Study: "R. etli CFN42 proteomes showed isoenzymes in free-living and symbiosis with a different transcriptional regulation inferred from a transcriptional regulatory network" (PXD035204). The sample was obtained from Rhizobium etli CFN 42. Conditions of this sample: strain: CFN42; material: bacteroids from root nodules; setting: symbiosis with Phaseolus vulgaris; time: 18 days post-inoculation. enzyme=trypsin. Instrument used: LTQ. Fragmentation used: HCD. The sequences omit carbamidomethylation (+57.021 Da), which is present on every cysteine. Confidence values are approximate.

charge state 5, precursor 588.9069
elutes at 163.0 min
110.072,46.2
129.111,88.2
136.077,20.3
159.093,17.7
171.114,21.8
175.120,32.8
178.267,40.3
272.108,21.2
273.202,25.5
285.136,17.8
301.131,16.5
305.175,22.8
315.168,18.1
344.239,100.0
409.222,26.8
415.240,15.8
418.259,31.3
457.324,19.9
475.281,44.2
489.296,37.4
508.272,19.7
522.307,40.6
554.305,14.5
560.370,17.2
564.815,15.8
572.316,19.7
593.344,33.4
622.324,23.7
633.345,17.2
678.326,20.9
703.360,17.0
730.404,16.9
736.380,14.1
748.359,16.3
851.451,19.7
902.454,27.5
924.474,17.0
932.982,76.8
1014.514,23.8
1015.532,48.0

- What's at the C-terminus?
  R, arginine.

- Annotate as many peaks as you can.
  175.12 -> y1 +R, 409.22 -> y3 +SF, 522.31 -> y4 +I, 593.34 -> y5 +A, 730.40 -> y6 +H, 902.45 -> y8 +GD, 1015.53 -> y9 +L, 508.27 -> y9(2+), 564.82 -> y10(2+) +L, 633.35 -> y11(2+) +H, 932.98 -> y16(2+), 622.32 -> y16(3+), 1014.51 -> y17(2+) +Y, 171.11 -> b2 +IG, 924.47 -> y16-NH3(2+), 285.14 -> int(FH), 301.13 -> int(HY), 110.07 -> imm(H), 136.08 -> imm(Y), 159.09 -> imm(W)

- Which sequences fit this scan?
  {"IGTMLLFHYPTTWNHLLGDHAISFR": "confident"}